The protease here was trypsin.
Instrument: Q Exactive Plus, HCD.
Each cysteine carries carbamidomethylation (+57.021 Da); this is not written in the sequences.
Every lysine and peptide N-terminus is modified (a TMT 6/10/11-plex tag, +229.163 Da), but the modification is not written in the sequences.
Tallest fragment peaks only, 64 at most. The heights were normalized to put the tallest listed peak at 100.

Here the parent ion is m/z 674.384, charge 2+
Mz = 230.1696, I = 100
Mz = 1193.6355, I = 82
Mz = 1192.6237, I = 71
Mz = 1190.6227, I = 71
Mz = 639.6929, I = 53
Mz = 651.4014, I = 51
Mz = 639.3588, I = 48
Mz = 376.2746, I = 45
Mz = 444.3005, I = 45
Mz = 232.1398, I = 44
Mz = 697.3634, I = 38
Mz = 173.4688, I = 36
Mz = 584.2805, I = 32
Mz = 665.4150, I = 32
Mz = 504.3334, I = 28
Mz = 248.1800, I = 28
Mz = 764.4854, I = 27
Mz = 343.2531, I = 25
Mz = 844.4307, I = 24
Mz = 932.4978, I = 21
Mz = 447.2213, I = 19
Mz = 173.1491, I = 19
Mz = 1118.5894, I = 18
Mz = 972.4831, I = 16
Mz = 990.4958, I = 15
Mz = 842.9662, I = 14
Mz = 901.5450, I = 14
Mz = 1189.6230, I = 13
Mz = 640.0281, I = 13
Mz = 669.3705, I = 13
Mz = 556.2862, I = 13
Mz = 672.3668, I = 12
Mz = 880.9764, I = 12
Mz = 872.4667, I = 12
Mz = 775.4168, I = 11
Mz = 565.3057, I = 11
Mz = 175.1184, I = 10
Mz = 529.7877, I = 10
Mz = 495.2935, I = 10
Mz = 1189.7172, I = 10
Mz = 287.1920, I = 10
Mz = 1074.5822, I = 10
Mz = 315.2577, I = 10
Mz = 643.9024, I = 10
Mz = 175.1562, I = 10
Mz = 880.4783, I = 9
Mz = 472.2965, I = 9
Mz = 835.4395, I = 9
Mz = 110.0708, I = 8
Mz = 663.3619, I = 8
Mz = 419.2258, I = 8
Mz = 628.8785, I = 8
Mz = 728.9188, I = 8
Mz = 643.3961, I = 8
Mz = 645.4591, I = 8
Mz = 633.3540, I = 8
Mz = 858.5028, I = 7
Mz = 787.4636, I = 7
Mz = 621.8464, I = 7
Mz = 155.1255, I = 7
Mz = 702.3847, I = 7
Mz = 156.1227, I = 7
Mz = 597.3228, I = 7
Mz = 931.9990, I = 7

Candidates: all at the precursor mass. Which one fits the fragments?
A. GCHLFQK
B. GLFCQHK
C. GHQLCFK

Option A.

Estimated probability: 0.99
Annotated peaks:
  110.0708 H immonium
  230.1696 tag ion
  287.1920 b1
  376.2746 y1
  419.2258 a2
  447.2213 b2
  504.3334 y2
  556.2862 a3
  584.2805 b3
  651.4014 y3
  669.3705 a4
  697.3634 b4
  764.4854 y4
  844.4307 b5
  901.5450 y5
  972.4831 b6